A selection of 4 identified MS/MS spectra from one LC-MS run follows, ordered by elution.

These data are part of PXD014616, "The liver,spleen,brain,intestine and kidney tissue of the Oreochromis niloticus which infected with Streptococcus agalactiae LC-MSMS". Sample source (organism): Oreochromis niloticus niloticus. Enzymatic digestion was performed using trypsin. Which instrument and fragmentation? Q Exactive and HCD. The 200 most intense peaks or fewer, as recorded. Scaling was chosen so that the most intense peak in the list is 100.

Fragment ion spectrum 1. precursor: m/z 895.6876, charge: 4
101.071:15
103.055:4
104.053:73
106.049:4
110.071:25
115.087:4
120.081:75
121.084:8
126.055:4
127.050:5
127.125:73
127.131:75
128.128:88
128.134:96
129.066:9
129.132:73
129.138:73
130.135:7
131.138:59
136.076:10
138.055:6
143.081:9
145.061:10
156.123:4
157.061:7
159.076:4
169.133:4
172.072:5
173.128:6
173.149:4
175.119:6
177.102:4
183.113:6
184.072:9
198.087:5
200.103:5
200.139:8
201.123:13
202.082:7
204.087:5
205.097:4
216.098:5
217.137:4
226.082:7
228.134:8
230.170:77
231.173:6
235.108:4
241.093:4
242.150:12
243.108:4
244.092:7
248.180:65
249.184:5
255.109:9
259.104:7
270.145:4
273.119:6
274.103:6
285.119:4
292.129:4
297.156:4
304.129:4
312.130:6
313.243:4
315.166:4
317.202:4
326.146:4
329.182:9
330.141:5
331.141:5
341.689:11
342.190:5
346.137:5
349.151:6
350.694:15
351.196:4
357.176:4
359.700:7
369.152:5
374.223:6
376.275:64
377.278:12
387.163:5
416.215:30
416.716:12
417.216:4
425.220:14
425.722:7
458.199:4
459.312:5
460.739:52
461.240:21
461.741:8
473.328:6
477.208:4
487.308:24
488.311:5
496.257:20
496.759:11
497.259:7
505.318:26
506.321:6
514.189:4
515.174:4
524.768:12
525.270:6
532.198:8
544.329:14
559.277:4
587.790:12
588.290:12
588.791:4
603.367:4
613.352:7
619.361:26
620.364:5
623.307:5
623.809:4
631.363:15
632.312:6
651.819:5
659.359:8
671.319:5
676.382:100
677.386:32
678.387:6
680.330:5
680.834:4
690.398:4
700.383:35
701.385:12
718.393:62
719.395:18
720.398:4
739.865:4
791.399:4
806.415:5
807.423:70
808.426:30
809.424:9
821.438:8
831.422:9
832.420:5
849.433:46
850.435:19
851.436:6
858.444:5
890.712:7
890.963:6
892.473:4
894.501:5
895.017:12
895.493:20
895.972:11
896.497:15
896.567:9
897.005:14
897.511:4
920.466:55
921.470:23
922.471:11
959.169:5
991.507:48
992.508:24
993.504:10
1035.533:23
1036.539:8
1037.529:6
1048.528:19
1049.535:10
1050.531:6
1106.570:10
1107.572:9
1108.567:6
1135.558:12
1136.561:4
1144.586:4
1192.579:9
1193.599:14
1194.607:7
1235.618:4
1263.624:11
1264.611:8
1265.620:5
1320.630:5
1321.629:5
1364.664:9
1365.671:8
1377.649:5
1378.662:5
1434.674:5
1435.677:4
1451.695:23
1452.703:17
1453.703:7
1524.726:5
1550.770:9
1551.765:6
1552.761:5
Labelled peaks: 676.38 -> y4 | 128.13 -> reporter | 128.13 -> reporter | 230.17 -> tag ion | 127.13 -> reporter | 120.08 -> Imm-F | 104.05 -> Imm-M | 129.14 -> reporter | 129.13 -> reporter | 127.13 -> reporter | 807.42 -> y5 | 376.28 -> y1 | 718.39 -> b6 | 131.14 -> reporter | 920.47 -> b8 | 991.51 -> b9 | 849.43 -> b7 | 700.38 -> b6-H2O | 677.39 -> y4 isotope | 808.43 -> y5 isotope | 416.22 -> internal SSIQ | 505.32 -> y2 | 619.36 -> y3 | 992.51 -> b9 isotope | 487.31 -> b3 | 921.47 -> b8 isotope | 1035.53 -> y7 | 1451.70 -> y12 | 850.44 -> b7 isotope | 1048.53 -> b10 | 719.40 -> b6 isotope | 1452.70 -> y12 isotope | 631.36 -> b5 | 101.07 -> Imm-Q | 1193.60 -> y9 | 544.33 -> b4 | 201.12 -> internal SI | 701.39 -> b6-H2O isotope | 377.28 -> y1 isotope | 1135.56 -> b11 | 242.15 -> internal IQ | 922.47 -> b8 2nd isotope | 1263.62 -> b13 | 1106.57 -> y8 | 145.06 -> internal GS | 993.50 -> b9 2nd isotope | 1049.54 -> b10 isotope | 1107.57 -> a11 | 1192.58 -> b12 | 809.42 -> y5 2nd isotope | 184.07 -> internal NS-H2O | 143.08 -> internal AA | 1364.66 -> y11 | 831.42 -> b7-H2O | 255.11 -> internal NSA-H2O | 129.07 -> internal AG | 329.18 -> internal SIQ | 1550.77 -> y13 | 200.14 -> internal QV-CO | 1036.54 -> y7 isotope | 228.13 -> internal QV | 1365.67 -> y11 isotope | 659.36 -> y4-NH3 | 821.44 -> a7 | 121.08 -> Imm-F isotope | 1453.70 -> y12 2nd isotope | 613.35 -> b5-H2O | 226.08 -> internal NE-H2O | 259.10 -> internal SGN | 130.14 -> reporter | 1194.61 -> y9 isotope | 244.09 -> internal NE | 202.08 -> internal NS | 1050.53 -> b10 2nd isotope | 273.12 -> internal NSA | 173.13 -> internal SI-CO | 1551.77 -> y13 isotope | 678.39 -> y4 2nd isotope | 183.11 -> internal SI-H2O | 231.17 -> tag ion isotope | 374.22 -> b2 | 274.10 -> internal SAD | 349.15 -> internal GGFS | 1108.57 -> a11 isotope | 506.32 -> y2 isotope | 851.44 -> b7 2nd isotope | 198.09 -> internal AGS-H2O | 620.36 -> y3 isotope | 331.14 -> internal MAAG | 1552.76 -> y13 2nd isotope | 127.05 -> internal GS-H2O | 172.07 -> internal GN | 459.31 -> a3 | 1434.67 -> y12-NH3 | 216.10 -> internal AGS | 488.31 -> b3 isotope | 1320.63 -> b14 | 330.14 -> internal GNSA | 1524.73 -> b16 | 1377.65 -> b15 | 1321.63 -> b14 isotope | 1378.66 -> b15 isotope | 832.42 -> b7-H2O isotope | 200.10 -> internal AAG | 346.14 -> internal SGNS | 205.10 -> internal GF | 1435.68 -> y12-NH3 isotope | 317.20 -> b1 | 1136.56 -> b11 isotope | 892.47 -> a8 | 603.37 -> a5 | 297.16 -> internal QVS-H2O | 159.08 -> internal SA | 690.40 -> a6 | 243.11 -> internal GAGG | 115.09 -> internal AA-CO | 417.22 -> internal SSIQ isotope | 315.17 -> internal QVS | 177.10 -> internal GF-CO | 241.09 -> internal SGN-H2O | 1235.62 -> a13 | 235.11 -> internal FS | 720.40 -> b6 2nd isotope | 292.13 -> internal GFS
Peptide: (+229.16)-SGLGSSMAAGSGAGGFSSSIQVSGNSADIMGNEK(+229.16) selected as M+3
Reliability: 90%
Other possibilities: (+229.16)-SGLGSSMAAGSGAGGFSSSIQ(+0.98)VSGNSADIMGNEK(+229.16) selected as M+2, 5%
Either deamidation, or the instrument picked a heavier isotope.

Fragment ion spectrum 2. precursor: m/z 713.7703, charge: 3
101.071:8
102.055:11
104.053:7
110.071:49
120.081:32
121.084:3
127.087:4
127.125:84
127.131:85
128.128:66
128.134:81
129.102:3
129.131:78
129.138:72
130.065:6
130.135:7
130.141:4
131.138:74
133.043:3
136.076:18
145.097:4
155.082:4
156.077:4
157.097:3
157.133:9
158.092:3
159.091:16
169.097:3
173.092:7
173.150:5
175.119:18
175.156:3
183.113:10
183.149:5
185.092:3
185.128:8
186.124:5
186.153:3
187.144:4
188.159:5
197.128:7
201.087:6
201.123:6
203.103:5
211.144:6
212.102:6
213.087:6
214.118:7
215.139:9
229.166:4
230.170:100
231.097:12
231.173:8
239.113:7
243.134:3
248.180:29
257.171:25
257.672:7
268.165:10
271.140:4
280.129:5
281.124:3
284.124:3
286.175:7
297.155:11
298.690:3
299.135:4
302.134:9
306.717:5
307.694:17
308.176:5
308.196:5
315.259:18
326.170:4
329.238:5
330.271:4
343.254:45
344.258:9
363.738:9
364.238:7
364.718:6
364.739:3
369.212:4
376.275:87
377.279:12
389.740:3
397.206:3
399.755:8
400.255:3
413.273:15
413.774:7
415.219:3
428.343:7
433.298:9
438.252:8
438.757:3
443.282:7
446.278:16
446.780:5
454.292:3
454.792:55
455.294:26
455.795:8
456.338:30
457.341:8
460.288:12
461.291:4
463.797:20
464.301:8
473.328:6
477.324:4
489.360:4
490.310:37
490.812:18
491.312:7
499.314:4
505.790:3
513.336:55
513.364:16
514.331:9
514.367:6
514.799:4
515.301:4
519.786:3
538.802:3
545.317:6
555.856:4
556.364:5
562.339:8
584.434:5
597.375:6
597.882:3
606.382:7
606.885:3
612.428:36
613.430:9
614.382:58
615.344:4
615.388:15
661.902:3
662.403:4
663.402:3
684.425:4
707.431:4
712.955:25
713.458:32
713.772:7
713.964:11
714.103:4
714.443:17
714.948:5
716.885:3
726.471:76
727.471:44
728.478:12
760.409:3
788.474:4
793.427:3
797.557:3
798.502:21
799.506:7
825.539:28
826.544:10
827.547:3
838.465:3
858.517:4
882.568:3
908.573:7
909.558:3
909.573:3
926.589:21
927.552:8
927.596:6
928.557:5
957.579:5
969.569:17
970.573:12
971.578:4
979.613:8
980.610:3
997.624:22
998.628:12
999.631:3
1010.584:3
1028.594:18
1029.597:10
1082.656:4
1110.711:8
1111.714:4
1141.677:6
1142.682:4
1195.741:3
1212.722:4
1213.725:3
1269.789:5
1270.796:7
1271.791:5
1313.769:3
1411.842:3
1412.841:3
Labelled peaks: 230.17 -> tag ion | 376.28 -> y1 | 127.13 -> reporter | 127.13 -> reporter | 128.13 -> reporter | 129.13 -> reporter | 726.47 -> b5 | 131.14 -> reporter | 129.14 -> reporter | 128.13 -> reporter | 614.38 -> y3 | 513.34 -> y2 | 110.07 -> Imm-H | 343.25 -> b1 | 727.47 -> b5 isotope | 612.43 -> b4 | 456.34 -> b2 | 825.54 -> b6 | 257.17 -> y2++ | 997.62 -> b8 | 798.50 -> y5 | 926.59 -> b7 | 315.26 -> a1 | 1028.59 -> y7 | 307.69 -> y3++ | 513.36 -> b3 | 615.39 -> y3 isotope | 998.63 -> b8 isotope | 231.10 -> internal TE | 728.48 -> b5 2nd isotope | 377.28 -> y1 isotope | 102.06 -> Imm-E | 268.17 -> internal TAL-H2O | 1029.60 -> y7 isotope | 826.54 -> b6 isotope | 183.11 -> internal VT-H2O | 613.43 -> b4 isotope | 302.13 -> internal TEA | 344.26 -> b1 isotope | 157.13 -> internal AL-CO | 215.14 -> internal LT | 562.34 -> y8-H2O++ | 927.55 -> y6 | 231.17 -> tag ion isotope | 399.76 -> y5++ | 185.13 -> internal AL | 457.34 -> b2 isotope | 979.61 -> b8-H2O | 1110.71 -> b9 | 908.57 -> b7-H2O | 197.13 -> internal LT-H2O | 173.09 -> internal TA | 239.11 -> internal TH | 214.12 -> internal VN | 257.67 -> y2++ isotope | 286.18 -> internal TAL | 799.51 -> y5 isotope | 130.14 -> reporter | 428.34 -> a2 | 1141.68 -> y8 | 213.09 -> internal TE-H2O | 201.09 -> internal EA | 201.12 -> internal VT | 927.60 -> b7 isotope | 514.37 -> b3 isotope | 928.56 -> y6 isotope | 584.43 -> a4 | 308.20 -> y3++ isotope | 186.12 -> internal VN-CO | 203.10 -> internal TE-CO | 187.14 -> internal LT-CO | 1111.71 -> b9 isotope | 1212.72 -> y9 | 514.80 -> y7++ | 707.43 -> parent-H2O+++ | 155.08 -> internal TA-H2O | 1142.68 -> y8 isotope | 130.14 -> reporter | 271.14 -> internal GVN | 515.30 -> y7++ isotope | 145.10 -> internal TA-CO | 400.26 -> y5++ isotope | 980.61 -> b8-H2O isotope | 999.63 -> b8 2nd isotope | 909.57 -> b7-H2O isotope | 129.10 -> internal GV-CO | 827.55 -> b6 2nd isotope | 1412.84 -> y11 | 909.56 -> b7-NH3 | 1313.77 -> y10 | 298.69 -> y3-H2O++ | 1411.84 -> b12 | 284.12 -> internal TEA-H2O | 157.10 -> internal GV | 1213.73 -> y9 isotope | 505.79 -> y7-H2O++ | 415.22 -> internal ALTE | 1010.58 -> y7-H2O
Peptide: (+229.16)-LLGVNVTALTEALTHK(+229.16) selected as M+1
Reliability: 99%
Other possibilities: -

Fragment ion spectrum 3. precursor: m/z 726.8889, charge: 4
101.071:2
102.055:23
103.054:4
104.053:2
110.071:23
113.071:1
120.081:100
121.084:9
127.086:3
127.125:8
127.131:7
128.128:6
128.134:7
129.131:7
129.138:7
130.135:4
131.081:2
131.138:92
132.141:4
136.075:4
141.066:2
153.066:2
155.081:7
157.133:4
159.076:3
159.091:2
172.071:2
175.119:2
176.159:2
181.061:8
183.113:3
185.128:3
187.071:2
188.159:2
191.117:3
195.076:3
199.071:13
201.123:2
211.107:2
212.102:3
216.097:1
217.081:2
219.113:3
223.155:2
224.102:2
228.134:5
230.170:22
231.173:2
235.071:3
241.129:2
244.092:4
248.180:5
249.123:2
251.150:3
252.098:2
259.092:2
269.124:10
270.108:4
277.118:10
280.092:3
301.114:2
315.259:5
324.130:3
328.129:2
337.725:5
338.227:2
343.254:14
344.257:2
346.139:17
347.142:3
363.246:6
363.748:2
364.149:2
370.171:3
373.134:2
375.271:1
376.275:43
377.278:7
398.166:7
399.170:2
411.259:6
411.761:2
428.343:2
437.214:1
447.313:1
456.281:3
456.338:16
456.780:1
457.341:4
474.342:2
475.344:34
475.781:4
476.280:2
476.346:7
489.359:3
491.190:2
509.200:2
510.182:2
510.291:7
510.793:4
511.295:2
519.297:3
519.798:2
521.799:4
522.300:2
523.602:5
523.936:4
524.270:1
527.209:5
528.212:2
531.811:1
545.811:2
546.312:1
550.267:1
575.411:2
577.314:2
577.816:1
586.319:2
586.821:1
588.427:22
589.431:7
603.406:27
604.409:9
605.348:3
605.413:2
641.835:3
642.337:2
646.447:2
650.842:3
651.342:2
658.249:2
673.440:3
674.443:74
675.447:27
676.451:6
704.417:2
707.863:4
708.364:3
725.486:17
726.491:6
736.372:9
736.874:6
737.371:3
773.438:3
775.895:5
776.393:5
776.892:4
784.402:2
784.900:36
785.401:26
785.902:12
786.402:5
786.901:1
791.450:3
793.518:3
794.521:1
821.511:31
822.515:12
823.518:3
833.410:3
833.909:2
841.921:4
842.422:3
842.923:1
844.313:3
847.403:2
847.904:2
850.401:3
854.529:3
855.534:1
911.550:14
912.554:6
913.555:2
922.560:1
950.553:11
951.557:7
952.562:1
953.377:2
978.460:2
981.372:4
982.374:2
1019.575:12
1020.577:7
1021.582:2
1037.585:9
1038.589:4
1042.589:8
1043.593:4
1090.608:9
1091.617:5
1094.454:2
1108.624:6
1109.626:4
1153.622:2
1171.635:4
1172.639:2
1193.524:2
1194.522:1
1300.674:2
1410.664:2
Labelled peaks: 120.08 -> Imm-F | 131.14 -> reporter | 674.44 -> b4 | 376.28 -> y1 | 784.90 -> y12++ | 475.34 -> y2 | 821.51 -> b5 | 603.41 -> b3 | 675.45 -> b4 isotope | 785.40 -> y12++ isotope | 102.06 -> Imm-E | 110.07 -> Imm-H | 230.17 -> tag ion | 588.43 -> y3 | 346.14 -> internal FES-H2O | 456.34 -> b2 | 343.25 -> b1 | 911.55 -> y6 | 199.07 -> internal ES-H2O | 1019.58 -> b7-H2O | 785.90 -> y12++ 2nd isotope | 822.52 -> b5 isotope | 950.55 -> b6 | 277.12 -> internal FE | 269.12 -> internal NPG | 1090.61 -> b8-H2O | 121.08 -> Imm-F isotope | 1037.59 -> b7 | 736.37 -> y11++ | 604.41 -> b3 isotope | 1042.59 -> y7 | 127.13 -> reporter | 476.35 -> y2 isotope | 1020.58 -> b7-H2O isotope | 127.13 -> reporter | 128.13 -> reporter | 377.28 -> y1 isotope | 398.17 -> internal PGNE | 589.43 -> y3 isotope | 129.13 -> reporter | 155.08 -> internal PG | 129.14 -> reporter | 951.56 -> b6 isotope | 363.25 -> y4++ | 1108.62 -> b8 | 736.87 -> y11++ isotope | 912.55 -> y6 isotope | 676.45 -> b4 2nd isotope | 128.13 -> reporter | 523.60 -> y12+++ | 228.13 -> internal LN | 776.39 -> y12-NH3++ | 315.26 -> a1 | 775.90 -> y12-H2O++ | 786.40 -> y12++ 3rd isotope | 527.21 -> internal PGNEE | 1091.62 -> b8-H2O isotope | 1038.59 -> b7 isotope | 521.80 -> y7++ | 457.34 -> b2 isotope | 841.92 -> y13++ | 707.86 -> y10++ | 523.94 -> y12+++ isotope | 1109.63 -> b8 isotope | 157.13 -> internal AL-CO | 130.14 -> reporter | 244.09 -> internal NE | 132.14 -> reporter isotope | 1171.64 -> y8 | 776.89 -> y12-NH3++ isotope | 1043.59 -> y7 isotope | 793.52 -> a5 | 159.08 -> internal SA | 823.52 -> b5 2nd isotope | 456.28 -> y6++ | 324.13 -> internal GEH | 251.15 -> internal HL | 185.13 -> internal AL | 347.14 -> internal FES-H2O isotope | 842.42 -> y13++ isotope | 212.10 -> internal NP | 641.84 -> y9-H2O++ | 854.53 -> y5 | 833.41 -> y13-NH3++ | 219.11 -> internal FA | 737.37 -> y11++ 2nd isotope | 191.12 -> internal FA-CO | 708.36 -> y10++ isotope | 127.09 -> internal PG-CO | 650.84 -> y9++ | 646.45 -> a4 | 344.26 -> b1 isotope | 223.16 -> internal HL-CO | 522.30 -> y7++ isotope | 104.05 -> Imm-M | 131.08 -> internal SA-CO | 575.41 -> a3 | 586.32 -> y8++ | 1172.64 -> y8 isotope | 651.34 -> y9++ isotope | 301.11 -> internal GNE | 658.25 -> internal PGNEEM | 187.07 -> internal GE | 217.08 -> internal ES | 231.17 -> tag ion isotope | 1021.58 -> b7-H2O 2nd isotope | 363.75 -> y4++ isotope | 913.56 -> y6 2nd isotope | 428.34 -> a2 | 1153.62 -> y8-H2O | 172.07 -> internal GN | 528.21 -> internal PGNEE isotope | 642.34 -> y9-H2O++ isotope | 373.13 -> internal NEE | 1300.67 -> y9 | 249.12 -> internal FE-CO | 577.31 -> y8-H2O++ | 833.91 -> y13-NH3++ isotope | 141.07 -> internal SA-H2O | 364.15 -> internal FES | 605.41 -> b3 2nd isotope | 399.17 -> internal PGNE isotope | 259.09 -> internal EE | 437.21 -> internal GEHL | 794.52 -> a5 isotope | 216.10 -> internal NE-CO | 842.92 -> y13++ 2nd isotope | 952.56 -> b6 2nd isotope | 577.82 -> y8-H2O++ isotope | 524.27 -> y12+++ 2nd isotope | 586.82 -> y8++ isotope | 456.78 -> y6++ isotope | 922.56 -> a6 | 855.53 -> y5 isotope
Peptide: (+229.16)-IIFAFESALNPGNEEMGEHLVK(+229.16) selected as M+1
Reliability: 98%
Other possibilities: -

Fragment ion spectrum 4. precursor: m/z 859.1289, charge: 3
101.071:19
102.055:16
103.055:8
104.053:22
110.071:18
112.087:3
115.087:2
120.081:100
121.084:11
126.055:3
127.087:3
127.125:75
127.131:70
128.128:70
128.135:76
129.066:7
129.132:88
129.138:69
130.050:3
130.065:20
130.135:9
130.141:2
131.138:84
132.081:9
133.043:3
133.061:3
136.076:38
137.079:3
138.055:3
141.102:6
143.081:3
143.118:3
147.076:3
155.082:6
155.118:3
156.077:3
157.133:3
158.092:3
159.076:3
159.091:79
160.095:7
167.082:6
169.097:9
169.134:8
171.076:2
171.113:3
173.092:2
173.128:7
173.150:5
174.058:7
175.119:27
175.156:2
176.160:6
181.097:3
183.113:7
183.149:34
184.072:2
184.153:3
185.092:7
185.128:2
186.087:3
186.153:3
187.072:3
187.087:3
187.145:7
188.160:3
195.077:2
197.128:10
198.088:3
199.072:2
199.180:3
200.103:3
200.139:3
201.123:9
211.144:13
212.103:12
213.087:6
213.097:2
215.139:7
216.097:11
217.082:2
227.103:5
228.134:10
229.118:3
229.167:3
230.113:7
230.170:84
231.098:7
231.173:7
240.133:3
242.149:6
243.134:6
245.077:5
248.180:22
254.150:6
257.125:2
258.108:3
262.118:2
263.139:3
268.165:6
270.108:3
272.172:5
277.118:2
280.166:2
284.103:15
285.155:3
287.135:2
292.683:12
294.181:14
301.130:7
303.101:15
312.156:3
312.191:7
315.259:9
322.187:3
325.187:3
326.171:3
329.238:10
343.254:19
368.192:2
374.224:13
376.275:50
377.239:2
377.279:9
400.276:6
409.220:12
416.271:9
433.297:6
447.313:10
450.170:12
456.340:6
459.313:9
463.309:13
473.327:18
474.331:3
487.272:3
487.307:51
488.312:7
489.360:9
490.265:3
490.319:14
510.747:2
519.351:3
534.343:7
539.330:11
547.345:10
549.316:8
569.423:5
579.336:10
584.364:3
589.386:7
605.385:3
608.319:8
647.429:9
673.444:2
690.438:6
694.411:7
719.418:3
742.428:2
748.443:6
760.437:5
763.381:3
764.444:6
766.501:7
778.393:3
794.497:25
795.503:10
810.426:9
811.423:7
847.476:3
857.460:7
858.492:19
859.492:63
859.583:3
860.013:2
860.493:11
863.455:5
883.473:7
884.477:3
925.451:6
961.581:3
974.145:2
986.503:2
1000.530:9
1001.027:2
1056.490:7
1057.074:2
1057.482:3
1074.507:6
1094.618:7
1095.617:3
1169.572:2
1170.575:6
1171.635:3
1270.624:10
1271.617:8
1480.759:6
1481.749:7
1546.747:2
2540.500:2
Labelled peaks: 120.08 -> Imm-F | 129.13 -> reporter | 230.17 -> tag ion | 131.14 -> reporter | 159.09 -> Imm-W | 128.14 -> reporter | 127.13 -> reporter | 128.13 -> reporter | 127.13 -> reporter | 129.14 -> reporter | 487.31 -> b3 | 175.12 -> y1 | 794.50 -> b6 | 104.05 -> Imm-M | 294.18 -> internal PIT-H2O | 374.22 -> b2 | 121.08 -> Imm-F isotope | 1270.62 -> y10 | 795.50 -> b6 isotope | 459.31 -> a3 | 130.14 -> reporter | 810.43 -> y6 | 549.32 -> y4 | 1271.62 -> y10 isotope | 608.32 -> internal PPIWN | 766.50 -> a6 | 312.19 -> internal PIT | 1094.62 -> b8 | 231.17 -> tag ion isotope | 488.31 -> b3 isotope | 1481.75 -> y12 isotope | 1056.49 -> y8 | 811.42 -> y6 isotope | 160.10 -> Imm-W isotope | 925.45 -> y7 | 1480.76 -> y12 | 1170.58 -> y9 isotope | 325.19 -> internal NPI | 584.36 -> b4 | 322.19 -> y2 | 112.09 -> Imm-R-NH3 | 158.09 -> y1-NH3 | 1095.62 -> b8 isotope | 130.14 -> reporter | 1169.57 -> y9
Peptide: (+229.16)-GSLPPIWNPITLMDFNNLFR selected as M+1
Reliability: 95%
Other possibilities: -